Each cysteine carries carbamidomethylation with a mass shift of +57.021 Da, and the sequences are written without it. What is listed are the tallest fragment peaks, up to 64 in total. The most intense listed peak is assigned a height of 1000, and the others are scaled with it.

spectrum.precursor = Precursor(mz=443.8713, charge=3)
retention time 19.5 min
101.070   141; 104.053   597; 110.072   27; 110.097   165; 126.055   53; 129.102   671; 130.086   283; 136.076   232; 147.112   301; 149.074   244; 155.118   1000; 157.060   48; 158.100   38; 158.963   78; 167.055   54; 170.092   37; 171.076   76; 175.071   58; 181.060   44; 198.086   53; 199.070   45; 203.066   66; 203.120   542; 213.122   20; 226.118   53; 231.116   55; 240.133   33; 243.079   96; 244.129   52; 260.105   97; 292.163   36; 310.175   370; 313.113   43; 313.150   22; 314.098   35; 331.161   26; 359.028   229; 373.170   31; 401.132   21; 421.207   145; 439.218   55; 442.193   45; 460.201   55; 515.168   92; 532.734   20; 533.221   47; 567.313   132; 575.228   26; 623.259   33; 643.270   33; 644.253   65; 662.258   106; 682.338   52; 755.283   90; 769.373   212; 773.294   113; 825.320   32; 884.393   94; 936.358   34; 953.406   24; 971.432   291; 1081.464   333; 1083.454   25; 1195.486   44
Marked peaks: 101.070 (imm. Q) | 104.053 (imm. M) | 129.102 (y(1)-H2O) | 130.086 (y(1)-NH3) | 136.076 (imm. Y) | 147.112 (y(1)) | 175.071 (SD-CO internal) | 203.066 (SD internal) | 203.120 (a(2)) | 231.116 (b(2)) | 244.129 (DK internal) | 260.105 (MQ internal) | 292.163 (y(2)-H2O) | 310.175 (y(2)) | 313.150 (SDK-H2O internal) | 331.161 (SDK internal) | 373.170 (DKE internal) | 421.207 (y(3)-H2O) | 439.218 (y(3)) | 460.201 (SDKE internal) | 567.313 (y(4)) | 682.338 (y(5)) | 769.373 (y(6)) | 884.393 (y(7)) | 953.406 (y(8)-H2O) | 971.432 (y(8)) | 1081.464 (y(9)-H2O)
Putative peptide: VMQSDSDKEYK
P(correct): 0.99
Also possible: none found
Elemental formula: C55H88N14O22S
Mass error: +0.2 ppm
Share of listed intensity explained: 60%
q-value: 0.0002
From protein: Flagellar filament outer layer protein FlaA (HMPREF9195_00014, A0AA87NNU0)
Residues: 75-85
Neutral mass: 1328.592 Da

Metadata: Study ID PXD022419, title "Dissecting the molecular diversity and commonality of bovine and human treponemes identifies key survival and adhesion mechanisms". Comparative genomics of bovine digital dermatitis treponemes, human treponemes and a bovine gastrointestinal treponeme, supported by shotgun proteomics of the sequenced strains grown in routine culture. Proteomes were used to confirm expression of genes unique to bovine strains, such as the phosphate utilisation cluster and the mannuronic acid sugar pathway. The digestion used trypsin. Analysis was carried out on Q Exactive.